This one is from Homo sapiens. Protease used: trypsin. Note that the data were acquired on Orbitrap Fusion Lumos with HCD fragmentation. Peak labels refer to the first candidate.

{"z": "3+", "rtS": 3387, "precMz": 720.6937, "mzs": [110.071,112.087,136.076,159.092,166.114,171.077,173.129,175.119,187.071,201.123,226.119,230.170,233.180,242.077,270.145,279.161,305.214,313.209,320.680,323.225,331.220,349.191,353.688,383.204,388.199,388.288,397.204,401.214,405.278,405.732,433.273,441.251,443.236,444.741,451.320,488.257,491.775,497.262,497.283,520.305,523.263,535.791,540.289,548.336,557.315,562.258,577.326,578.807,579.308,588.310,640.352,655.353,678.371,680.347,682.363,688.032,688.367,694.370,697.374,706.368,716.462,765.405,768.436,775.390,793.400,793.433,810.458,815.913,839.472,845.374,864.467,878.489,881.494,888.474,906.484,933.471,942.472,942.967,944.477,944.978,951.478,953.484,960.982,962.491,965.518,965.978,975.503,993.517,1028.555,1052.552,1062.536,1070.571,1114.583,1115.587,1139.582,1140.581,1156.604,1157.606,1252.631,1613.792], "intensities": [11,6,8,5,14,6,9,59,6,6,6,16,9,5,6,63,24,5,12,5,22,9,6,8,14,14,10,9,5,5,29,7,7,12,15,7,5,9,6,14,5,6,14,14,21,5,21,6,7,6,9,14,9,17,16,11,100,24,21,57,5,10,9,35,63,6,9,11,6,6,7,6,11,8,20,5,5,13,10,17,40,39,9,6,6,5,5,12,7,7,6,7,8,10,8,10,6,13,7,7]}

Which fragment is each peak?
y1+ = 175.119; y2+ = 331.220; y2++ = 166.114; y4+ = 557.315; y4++ = 279.161; b1+ = 433.273; b2+ = 520.305; b3+ = 577.326; b4+ = 706.368; b5+ = 793.400; b6+ = 906.484; b7+ = 993.517; b10+ = 1252.631; y2-H2O+ = 313.209; y3-NH3+ = 443.236; y4-NH3+ = 540.289; y5-H3PO4+ = 640.352; y5-H3PO4++ = 320.680; y6-H3PO4+ = 697.374; y6-H3PO4++ = 349.191; y7-H3PO4+ = 810.458; y7-H3PO4++ = 405.732; y8-H3PO4+ = 881.494; y8-H3PO4++ = 441.251; y9-H3PO4++ = 491.775; y11-H3PO4+ = 1156.604; y11-H3PO4++ = 578.807; b5-H2O+ = 775.390; b6-H2O+ = 888.474; b7-H2O+ = 975.503; b8-H2O+ = 1062.536; a1+ = 405.278; a4+ = 678.371; a5+ = 765.405; a6+ = 878.489; a7+ = 965.518; parent-H3PO4+++ = 688.032; internal SL-CO = 173.129; internal GE = 187.071; internal SL = 201.123; internal PER = 383.204; immonium R-NH3 = 112.087; whole tag = 305.214; y11-H3PO4++ M+1 = 579.308

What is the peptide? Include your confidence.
{"(+304.21)-QSGESLSSTALGT(+79.97)PERR": "near certain, 99%"}

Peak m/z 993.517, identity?
Ion: b7+. m/z: 993.517. Corresponds to the first 7 residues (QSGESLS), charge 1+.

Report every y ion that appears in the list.
y1, y2 and y4.